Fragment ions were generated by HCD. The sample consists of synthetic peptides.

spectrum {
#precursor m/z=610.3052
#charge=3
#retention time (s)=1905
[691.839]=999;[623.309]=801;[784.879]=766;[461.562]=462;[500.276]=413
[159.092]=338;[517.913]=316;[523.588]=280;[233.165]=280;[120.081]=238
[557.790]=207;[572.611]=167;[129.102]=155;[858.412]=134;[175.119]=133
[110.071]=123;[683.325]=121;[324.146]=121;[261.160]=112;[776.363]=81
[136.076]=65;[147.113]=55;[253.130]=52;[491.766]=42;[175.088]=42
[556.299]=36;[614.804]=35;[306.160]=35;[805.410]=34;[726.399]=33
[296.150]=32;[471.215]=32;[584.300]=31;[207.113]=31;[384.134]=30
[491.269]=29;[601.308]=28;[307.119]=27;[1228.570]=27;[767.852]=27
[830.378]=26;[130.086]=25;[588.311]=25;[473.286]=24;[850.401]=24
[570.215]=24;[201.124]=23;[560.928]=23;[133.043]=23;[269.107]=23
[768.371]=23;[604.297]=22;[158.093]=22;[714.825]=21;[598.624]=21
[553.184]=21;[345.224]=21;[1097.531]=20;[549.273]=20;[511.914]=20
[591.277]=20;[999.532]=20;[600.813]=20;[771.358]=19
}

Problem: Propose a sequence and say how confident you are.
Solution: LFWHMDQQNRQGLR
Confidence: 0.99

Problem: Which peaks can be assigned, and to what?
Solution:
* 110.071 = H immonium
* 120.081 = F immonium
* 158.093 = y1-NH3
* 159.092 = W immonium
* 175.119 = y1
* 233.165 = a2
* 261.160 = b2
* 269.107 = int(HM)
* 296.150 = int(WH-CO)
* 324.146 = int(WH)
* 345.224 = y3
* 384.134 = int(HMD)
* 461.562 = y11 3+
* 471.215 = int(FWH)
* 473.286 = y4
* 491.766 = y8-NH3 2+
* 500.276 = y8 2+
* 523.588 = y12 3+
* 549.273 = y9-NH3 2+
* 557.790 = y9 2+
* 570.215 = int(WHMD)
* 572.611 = y13 3+
* 584.300 = b4
* 604.297 = prec-H2O 3+
* 623.309 = y10 2+
* 683.325 = y11-NH3 2+
* 691.839 = y11 2+
* 726.399 = y6-NH3
* 771.358 = b12 2+
* 776.363 = y12-NH3 2+
* 784.879 = y12 2+
* 858.412 = y13 2+